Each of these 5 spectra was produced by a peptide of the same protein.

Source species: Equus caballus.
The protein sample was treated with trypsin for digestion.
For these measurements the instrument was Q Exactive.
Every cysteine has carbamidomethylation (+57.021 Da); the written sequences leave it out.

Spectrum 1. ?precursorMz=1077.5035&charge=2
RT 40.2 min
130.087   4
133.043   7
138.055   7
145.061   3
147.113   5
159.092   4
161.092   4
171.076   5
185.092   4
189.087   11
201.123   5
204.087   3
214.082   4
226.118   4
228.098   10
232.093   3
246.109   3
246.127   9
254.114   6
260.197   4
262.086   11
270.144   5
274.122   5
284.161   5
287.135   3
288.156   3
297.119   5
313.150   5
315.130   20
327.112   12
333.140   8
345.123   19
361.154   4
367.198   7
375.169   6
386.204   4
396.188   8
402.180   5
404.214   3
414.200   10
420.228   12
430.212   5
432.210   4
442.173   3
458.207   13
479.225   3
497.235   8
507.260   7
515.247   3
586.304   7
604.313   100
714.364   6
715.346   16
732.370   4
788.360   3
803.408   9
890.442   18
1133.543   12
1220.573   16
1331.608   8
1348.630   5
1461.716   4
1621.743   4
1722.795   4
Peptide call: TSGSVTCLQSGWSAQPSCIK
Confidence: 0.99
Labelled peaks: y1 +K at 147.113; y2 +I at 260.197; y3 +C at 420.228; y4 +S at 507.260; y5 +P at 604.313; y6 +Q at 732.370; y7 +A at 803.408; y8 +S at 890.442; y10 +GW at 1133.543; y11 +S at 1220.573; y12 +Q at 1348.630; y13 +L at 1461.716; y14 +C at 1621.743; y15 +T at 1722.795; b2 +TS at 189.087; b3 +G at 246.109; b4 +S at 333.140; b5 +V at 432.210; y1-NH3 at 130.087; y5-H2O at 586.304; y6-H2O at 714.364; y6-NH3 at 715.346; y12-NH3 at 1331.608; b2-H2O at 171.076; b3-H2O at 228.098; b4-H2O at 315.130; b5-H2O at 414.200; b6-H2O at 515.247; b8-H2O at 788.360; a2 at 161.092; a5 at 404.214; int. SG at 145.061; int. PS at 185.092; int. VT at 201.123; int. SGS-H2O at 214.082; int. QP at 226.118; int. SGS at 232.093; int. CL-CO at 246.127; int. TC at 262.086; int. SVT-H2O at 270.144; int. CL at 274.122; int. SAQ at 287.135; int. SVT at 288.156; int. QPS at 313.150; int. PSC-H2O at 327.112; int. PSC at 345.123; int. VTC at 361.154; int. TCL at 375.169; int. LQSG at 386.204; int. CLQ at 402.180; int. PSCI at 458.207; imm(C(cam)) at 133.043; imm(W) at 159.092

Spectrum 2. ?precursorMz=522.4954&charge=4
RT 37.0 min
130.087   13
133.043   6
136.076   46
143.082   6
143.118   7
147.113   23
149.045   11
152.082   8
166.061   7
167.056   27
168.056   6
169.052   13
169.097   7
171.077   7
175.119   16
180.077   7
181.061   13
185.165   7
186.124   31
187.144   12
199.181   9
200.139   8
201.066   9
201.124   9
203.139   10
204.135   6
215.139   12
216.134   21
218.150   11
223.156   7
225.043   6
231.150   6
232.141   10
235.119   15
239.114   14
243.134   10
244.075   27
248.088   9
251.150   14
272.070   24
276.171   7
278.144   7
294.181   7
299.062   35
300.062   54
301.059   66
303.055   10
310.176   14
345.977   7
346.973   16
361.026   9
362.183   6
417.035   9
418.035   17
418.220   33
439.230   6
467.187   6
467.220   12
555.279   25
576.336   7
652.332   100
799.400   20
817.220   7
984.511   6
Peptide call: (pyro)-QCTSTHLEYGKFPHWGR
Confidence: 0.99
Labelled peaks: y1 +R at 175.119; y2 +G at 232.141; y3 +W at 418.220; y4 +H at 555.279; y4(2+) at 278.144; y5 +P at 652.332; y6 +F at 799.400; y8 +GK at 984.511; b2 +(pyro)-QC at 272.070; a2 at 244.075; int. STHL at 439.230; imm(C(cam)) at 133.043; imm(Y) at 136.076

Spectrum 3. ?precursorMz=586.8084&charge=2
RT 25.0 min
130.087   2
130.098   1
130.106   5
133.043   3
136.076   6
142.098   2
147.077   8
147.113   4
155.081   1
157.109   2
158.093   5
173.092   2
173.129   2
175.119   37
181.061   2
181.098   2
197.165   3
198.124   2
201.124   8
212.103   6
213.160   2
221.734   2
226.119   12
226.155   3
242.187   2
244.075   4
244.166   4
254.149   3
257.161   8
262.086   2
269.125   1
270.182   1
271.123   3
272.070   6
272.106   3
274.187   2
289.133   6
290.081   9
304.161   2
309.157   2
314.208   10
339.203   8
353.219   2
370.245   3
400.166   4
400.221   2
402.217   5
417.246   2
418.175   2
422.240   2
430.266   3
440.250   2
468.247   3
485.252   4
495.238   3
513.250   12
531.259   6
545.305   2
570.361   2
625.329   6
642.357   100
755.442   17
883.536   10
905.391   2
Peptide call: ECKIPQIER
Confidence: 0.99
Labelled peaks: y1 +R at 175.119; y2 +E at 304.161; y3 +I at 417.246; y4 +Q at 545.305; y5 +P at 642.357; y6 +I at 755.442; y7 +K at 883.536; b2 +EC at 290.081; b3 +K at 418.175; b4 +I at 531.259; y1-H2O at 157.109; y1-NH3 at 158.093; y3-NH3 at 400.221; y5-NH3 at 625.329; b2-H2O at 272.070; b3-H2O at 400.166; b4-H2O at 513.250; a2 at 262.086; int. PQ-CO at 198.124; int. PQ at 226.119; int. KI at 242.187; int. CK at 289.133; int. IPQ at 339.203; int. CKI at 402.217; int. PQIE at 468.247; imm(C(cam)) at 133.043

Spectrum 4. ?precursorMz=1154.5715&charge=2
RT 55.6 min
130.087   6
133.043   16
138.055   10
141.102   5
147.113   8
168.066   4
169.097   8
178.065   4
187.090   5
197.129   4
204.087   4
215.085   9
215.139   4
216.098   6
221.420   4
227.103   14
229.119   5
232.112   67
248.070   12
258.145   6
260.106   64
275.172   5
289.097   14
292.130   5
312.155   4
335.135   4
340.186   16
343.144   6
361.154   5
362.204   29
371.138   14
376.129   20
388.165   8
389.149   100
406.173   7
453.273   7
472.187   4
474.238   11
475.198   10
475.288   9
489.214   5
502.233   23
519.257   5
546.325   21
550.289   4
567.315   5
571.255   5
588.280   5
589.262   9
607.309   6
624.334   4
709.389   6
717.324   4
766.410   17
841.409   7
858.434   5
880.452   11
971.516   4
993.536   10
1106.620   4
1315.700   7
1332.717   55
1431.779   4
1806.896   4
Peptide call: CVEISCQVPEILNGYAISQK
Confidence: 0.99
Labelled peaks: y1 +K at 147.113; y2 +Q at 275.172; y3 +S at 362.204; y4 +I at 475.288; y5 +A at 546.325; y6 +Y at 709.389; y7 +G at 766.410; y8 +N at 880.452; y9 +L at 993.536; y10 +I at 1106.620; y12 +PE at 1332.717; y13 +V at 1431.779; y16 +SCQ at 1806.896; b2 +CV at 260.106; b3 +E at 389.149; b4 +I at 502.233; b5 +S at 589.262; y1-NH3 at 130.087; y2-NH3 at 258.145; y12-NH3 at 1315.700; b3-H2O at 371.138; b5-H2O at 571.255; a1 at 133.043; a2 at 232.112; a3 at 361.154; a4 at 474.238; int. VP at 197.129; int. SQ at 216.098; int. PE at 227.103; int. VE at 229.119; int. SC at 248.070; int. CQ at 289.097; int. GYA at 292.130; int. NGY at 335.135; int. PEI at 340.186; int. SCQ at 376.129; int. CQV at 388.165; int. NGYA at 406.173; int. PEIL at 453.273; int. SCQV at 475.198; int. ISCQ at 489.214; int. PEILN at 567.315; int. PEILNG at 624.334

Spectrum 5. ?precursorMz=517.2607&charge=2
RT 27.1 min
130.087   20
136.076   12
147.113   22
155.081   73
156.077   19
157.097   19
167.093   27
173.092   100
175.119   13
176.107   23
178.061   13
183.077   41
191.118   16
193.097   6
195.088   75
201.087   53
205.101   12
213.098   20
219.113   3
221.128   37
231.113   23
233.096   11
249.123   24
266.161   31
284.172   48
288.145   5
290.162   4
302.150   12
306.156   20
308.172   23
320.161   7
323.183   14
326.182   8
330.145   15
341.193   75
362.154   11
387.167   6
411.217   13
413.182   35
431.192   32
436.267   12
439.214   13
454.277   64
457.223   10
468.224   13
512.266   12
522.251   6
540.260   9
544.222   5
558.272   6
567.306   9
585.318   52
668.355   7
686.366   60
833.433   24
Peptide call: EAFTMIGHK
Confidence: 0.99
Labelled peaks: y1 +K at 147.113; y2 +H at 284.172; y3 +G at 341.193; y4 +I at 454.277; y5 +M at 585.318; y6 +T at 686.366; y7 +F at 833.433; b2 +EA at 201.087; y1-NH3 at 130.087; y2-H2O at 266.161; y3-H2O at 323.183; y4-H2O at 436.267; y6-H2O at 668.355; b2-H2O at 183.077; b3-H2O at 330.145; b4-H2O at 431.192; a2 at 173.092; a3 at 320.161; int. GH-CO at 167.093; int. AF-CO at 191.118; int. GH at 195.088; int. TM-CO at 205.101; int. AF at 219.113; int. FT-CO at 221.128; int. FT-H2O at 231.113; int. TM at 233.096; int. FT at 249.123; int. IGH at 308.172; int. MIGH at 439.214

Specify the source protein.
Complement factor H (CFH, F7E3H8).

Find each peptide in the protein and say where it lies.
CVEISCQVPEILNGYAISQK (213-232), QCTSTHLEYGKFPHWGR (396-412), TSGSVTCLQSGWSAQPSCIK (496-515), ECKIPQIER (576-584), EAFTMIGHK (729-737).

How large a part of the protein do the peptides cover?
Covered: 75 of 1192 residues = 6%.